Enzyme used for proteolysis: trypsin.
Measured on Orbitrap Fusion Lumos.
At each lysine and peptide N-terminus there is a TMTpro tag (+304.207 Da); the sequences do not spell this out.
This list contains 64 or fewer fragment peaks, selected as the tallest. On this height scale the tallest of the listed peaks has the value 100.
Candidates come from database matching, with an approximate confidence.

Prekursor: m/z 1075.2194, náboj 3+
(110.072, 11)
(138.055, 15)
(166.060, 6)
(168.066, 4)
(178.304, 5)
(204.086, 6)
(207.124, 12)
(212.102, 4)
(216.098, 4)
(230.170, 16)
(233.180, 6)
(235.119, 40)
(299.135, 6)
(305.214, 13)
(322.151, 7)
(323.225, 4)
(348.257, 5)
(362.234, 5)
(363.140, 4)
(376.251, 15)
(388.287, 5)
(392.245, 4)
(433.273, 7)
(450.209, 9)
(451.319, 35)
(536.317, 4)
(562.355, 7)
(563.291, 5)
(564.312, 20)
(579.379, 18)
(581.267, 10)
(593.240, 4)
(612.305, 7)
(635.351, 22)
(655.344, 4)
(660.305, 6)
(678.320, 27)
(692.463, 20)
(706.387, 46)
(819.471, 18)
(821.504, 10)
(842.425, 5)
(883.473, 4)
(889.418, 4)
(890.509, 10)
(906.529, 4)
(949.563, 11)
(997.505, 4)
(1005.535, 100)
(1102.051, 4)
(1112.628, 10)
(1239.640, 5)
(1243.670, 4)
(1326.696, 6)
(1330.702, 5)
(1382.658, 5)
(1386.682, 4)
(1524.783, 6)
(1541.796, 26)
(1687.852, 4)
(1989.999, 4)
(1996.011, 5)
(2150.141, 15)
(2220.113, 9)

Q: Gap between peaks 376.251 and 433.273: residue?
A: Subtraction gives 57.022, which matches the residue mass of glycine (G) (57.021).

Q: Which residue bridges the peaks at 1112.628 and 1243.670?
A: The residue matching the gap of 131.042 is methionine (M), residue mass 131.040.

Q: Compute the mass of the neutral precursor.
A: 3222.636 Da [(m/z − 1.00728) × 3].

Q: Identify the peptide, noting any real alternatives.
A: AGMAAIADPHSQLDPNSMYQELQK, probability 99%

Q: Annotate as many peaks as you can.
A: 110.072 = H immonium, 207.124 = int(PH-CO), 212.102 = int(PN), 216.098 = int(SQ), 235.119 = int(PH), 299.135 = int(PNS), 305.214 = whole tag, 322.151 = int(PHS), 348.257 = a1, 376.251 = b1, 433.273 = b2, 450.209 = int(PHSQ), 451.319 = y1, 536.317 = a3, 562.355 = y2-NH3, 563.291 = int(PHSQL), 564.312 = b3, 579.379 = y2, 593.240 = int(PNSMY), 635.351 = b4, 678.320 = int(PHSQLD), 692.463 = y3, 706.387 = b5, 819.471 = b6, 821.504 = y4, 890.509 = b7, 949.563 = y5, 1005.535 = b8, 1112.628 = y6, 1239.640 = b10, 1243.670 = y7, 1330.702 = y8, 1541.796 = y10

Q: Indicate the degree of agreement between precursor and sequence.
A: We calculate m/z 1075.2172, so the error is +2.0 ppm.

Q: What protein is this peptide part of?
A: Long-chain fatty acid transport protein 1 (Slc27a1, Q60714), residues 551 to 574.

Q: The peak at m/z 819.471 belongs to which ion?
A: It is b6 at m/z 819.471: the first 6 residues (AGMAAI), charge 1+.